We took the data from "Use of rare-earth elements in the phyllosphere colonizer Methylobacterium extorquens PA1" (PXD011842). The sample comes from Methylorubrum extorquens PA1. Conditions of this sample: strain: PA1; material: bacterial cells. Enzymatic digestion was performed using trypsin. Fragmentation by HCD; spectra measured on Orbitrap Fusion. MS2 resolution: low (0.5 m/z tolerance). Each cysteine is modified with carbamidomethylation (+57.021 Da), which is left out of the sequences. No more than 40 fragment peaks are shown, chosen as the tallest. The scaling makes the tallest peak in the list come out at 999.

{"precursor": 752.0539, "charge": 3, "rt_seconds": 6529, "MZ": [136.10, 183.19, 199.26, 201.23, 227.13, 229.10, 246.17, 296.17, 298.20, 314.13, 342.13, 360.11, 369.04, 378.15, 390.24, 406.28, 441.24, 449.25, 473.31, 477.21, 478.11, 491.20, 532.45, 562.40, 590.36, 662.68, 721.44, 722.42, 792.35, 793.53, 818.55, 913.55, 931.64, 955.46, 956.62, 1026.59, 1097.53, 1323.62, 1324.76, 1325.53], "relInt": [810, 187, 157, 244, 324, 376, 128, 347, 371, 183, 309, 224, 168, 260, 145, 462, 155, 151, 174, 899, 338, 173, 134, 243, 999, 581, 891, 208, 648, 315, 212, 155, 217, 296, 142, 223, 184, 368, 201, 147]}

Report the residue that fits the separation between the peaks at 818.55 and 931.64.
The two peaks differ by 113.09; this matches leucine or isoleucine (L/I), residue mass 113.08.

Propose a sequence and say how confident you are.
VTLYLPMIPEAAYAMLACAR 0.99

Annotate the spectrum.
- Imm-Y, 136.10
- b2-18, 183.19
- b2, 201.23
- y2, 246.17
- b3, 314.13
- y3, 406.28
- a4, 449.25
- y4, 477.21
- y4 M+1, 478.11
- a5, 562.40
- y5 or b5, 590.36
- y12(2+), 662.68
- y6, 721.44
- y6 M+1, 722.42
- y7, 792.35
- y7 M+1, 793.53
- b7, 818.55
- b8-18, 913.55
- b8, 931.64
- y8, 955.46
- y8 M+1, 956.62
- y9, 1026.59
- y10, 1097.53
- y12, 1323.62
- y12 M+1, 1324.76

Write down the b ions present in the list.
b2, b3, b7 and b8.

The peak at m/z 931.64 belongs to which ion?
m/z 931.64 = b8; the first 8 residues (VTLYLPMI), charge 1+.

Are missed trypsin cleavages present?
The peptide contains none.

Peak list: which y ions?
y2, y3, y4, y6, y7, y8, y9, y10 and y12.